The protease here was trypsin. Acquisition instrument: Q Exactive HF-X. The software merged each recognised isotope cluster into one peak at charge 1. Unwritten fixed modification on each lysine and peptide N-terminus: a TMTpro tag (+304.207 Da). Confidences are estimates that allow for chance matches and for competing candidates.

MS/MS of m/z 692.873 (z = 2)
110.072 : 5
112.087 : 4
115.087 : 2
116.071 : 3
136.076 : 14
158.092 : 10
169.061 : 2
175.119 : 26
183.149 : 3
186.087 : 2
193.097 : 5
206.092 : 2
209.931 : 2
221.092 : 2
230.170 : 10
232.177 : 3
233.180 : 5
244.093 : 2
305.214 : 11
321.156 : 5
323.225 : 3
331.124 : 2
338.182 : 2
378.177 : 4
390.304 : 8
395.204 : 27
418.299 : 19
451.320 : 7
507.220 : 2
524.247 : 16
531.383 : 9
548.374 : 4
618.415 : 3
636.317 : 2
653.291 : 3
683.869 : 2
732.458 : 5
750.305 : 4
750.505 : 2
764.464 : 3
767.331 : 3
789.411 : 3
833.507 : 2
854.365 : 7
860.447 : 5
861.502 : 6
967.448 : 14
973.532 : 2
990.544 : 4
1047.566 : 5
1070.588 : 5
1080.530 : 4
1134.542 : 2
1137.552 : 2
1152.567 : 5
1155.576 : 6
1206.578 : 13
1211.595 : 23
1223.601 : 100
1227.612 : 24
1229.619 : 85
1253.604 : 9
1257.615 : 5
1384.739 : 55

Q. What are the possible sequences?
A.
* IISNEEGYR	99%

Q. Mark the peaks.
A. [(112.087, "Imm-R-NH3"), (136.076, "Imm-Y"), (158.092, "y1-NH3"), (175.119, "y1"), (305.214, "intact tag"), (321.156, "y2-NH3"), (331.124, "int(SNE)"), (338.182, "y2"), (378.177, "y3-NH3"), (390.304, "a1"), (395.204, "y3"), (418.299, "b1"), (507.220, "y4-NH3"), (524.247, "y4"), (531.383, "b2"), (618.415, "b3"), (653.291, "y5"), (683.869, "prec-H2O(2+)"), (732.458, "b4"), (750.305, "y6-NH3"), (767.331, "y6"), (833.507, "a5"), (854.365, "y7"), (861.502, "b5"), (967.448, "y8"), (990.544, "b6"), (1047.566, "b7"), (1384.739, "prec")]

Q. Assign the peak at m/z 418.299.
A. m/z 418.299 = b1; the first residue (I), charge 1+.

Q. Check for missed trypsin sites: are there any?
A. There are none.

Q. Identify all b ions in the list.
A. b1, b2, b3, b4, b5, b6 and b7.